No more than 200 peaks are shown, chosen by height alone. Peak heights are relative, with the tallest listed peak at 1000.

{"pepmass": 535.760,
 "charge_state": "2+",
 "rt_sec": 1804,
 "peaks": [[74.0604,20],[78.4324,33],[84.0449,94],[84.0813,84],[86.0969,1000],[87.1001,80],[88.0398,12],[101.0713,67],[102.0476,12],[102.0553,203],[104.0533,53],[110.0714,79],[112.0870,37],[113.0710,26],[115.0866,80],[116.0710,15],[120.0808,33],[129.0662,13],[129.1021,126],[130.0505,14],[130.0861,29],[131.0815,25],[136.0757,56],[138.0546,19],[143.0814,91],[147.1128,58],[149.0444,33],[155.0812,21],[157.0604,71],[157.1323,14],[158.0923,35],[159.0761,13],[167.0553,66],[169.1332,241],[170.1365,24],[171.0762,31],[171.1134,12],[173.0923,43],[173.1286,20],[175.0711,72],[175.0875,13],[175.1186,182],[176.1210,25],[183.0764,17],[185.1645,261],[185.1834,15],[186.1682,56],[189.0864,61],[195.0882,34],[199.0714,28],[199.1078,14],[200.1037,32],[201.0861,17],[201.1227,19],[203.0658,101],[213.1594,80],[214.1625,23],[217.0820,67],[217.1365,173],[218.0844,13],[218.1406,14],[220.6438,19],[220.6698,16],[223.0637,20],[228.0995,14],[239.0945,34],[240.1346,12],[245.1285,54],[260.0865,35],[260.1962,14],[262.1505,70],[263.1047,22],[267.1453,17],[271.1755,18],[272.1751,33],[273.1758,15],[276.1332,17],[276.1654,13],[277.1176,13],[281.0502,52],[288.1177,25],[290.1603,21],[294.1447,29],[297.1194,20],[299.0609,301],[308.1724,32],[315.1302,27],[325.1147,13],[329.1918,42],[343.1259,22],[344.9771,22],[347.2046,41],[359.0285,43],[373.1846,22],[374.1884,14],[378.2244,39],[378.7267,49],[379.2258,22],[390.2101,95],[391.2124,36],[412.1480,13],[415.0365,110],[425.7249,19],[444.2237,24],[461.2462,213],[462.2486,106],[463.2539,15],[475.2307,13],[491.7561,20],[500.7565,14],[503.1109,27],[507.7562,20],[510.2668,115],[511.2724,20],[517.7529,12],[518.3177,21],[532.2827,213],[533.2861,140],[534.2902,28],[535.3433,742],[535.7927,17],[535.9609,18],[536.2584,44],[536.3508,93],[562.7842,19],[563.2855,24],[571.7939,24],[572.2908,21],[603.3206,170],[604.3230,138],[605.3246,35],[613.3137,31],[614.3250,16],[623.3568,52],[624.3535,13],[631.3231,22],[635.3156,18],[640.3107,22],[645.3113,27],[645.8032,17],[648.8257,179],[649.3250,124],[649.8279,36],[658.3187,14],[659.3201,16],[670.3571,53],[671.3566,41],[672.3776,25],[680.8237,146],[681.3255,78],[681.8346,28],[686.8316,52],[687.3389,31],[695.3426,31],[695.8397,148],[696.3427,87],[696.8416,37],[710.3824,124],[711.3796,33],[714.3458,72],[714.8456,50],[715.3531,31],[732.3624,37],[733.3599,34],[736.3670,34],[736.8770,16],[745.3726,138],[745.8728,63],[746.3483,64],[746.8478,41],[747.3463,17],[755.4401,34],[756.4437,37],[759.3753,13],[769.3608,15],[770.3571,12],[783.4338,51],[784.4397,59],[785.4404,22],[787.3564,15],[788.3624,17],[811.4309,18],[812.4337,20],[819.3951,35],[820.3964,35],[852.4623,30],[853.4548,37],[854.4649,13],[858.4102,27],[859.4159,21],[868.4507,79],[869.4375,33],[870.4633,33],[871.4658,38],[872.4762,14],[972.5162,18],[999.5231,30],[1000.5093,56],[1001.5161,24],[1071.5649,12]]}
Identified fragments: 175.1186 is y1 +R, 276.1654 is y2 +T, 347.2046 is y3 +A, 510.2668 is y4 +Y, 710.3824 is y6 +SL, 811.4309 is y7 +T, 868.4507 is y8 +G, 203.0658 is b2 +SD, 260.0865 is b3 +G, 158.0923 is y1-NH3, 329.1918 is y3-H2O, 425.7249 is y8-H2O(2+), 343.1259 is b4-H2O, 175.0711 is a2, 74.0604 is immonium T, 86.0969 is immonium L/I, 88.0398 is immonium D, 112.0870 is immonium R-NH3, 136.0757 is immonium Y, 87.1001 is immonium L/I M+1, 176.1210 is y1 M+1, 511.2724 is y4 M+1, 711.3796 is y6 M+1
Sequences that fit: {"SDGTSLYATR": "confident"}
PTMs: none
Chemical formula: C44H71N13O18
Bonds covered: 7 of 9
Protein match: Probable arginine--tRNA ligase, mitochondrial (RARS2, Q5T160)
Location: 316-325
Neutral mass: 1069.505 Da
Stretches of unproven order: S1-D2, S5-L6
Another precursor seems to contribute: IVERDGLSEAAAQSR (3+, m/z 534.61): 213.1594 is b2, 262.1505 is y2, 390.2101 is y3, 461.2462 is y4, 532.2827 is y5, 603.3206 is y6, 732.3624 is y7, 783.4338 is b7, 819.3951 is y8, 870.4633 is b8

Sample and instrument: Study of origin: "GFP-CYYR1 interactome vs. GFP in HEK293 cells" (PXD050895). The sample originates from Homo sapiens. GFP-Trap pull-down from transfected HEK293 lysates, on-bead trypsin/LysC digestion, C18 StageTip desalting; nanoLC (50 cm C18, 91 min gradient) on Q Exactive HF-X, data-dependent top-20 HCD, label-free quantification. Experimental condition: strain: HEK293; material: cell lysate; extract: GFP-Trap affinity pull-down. Digest: trypsin. Instrument = Q Exactive HF-X; fragmentation = HCD.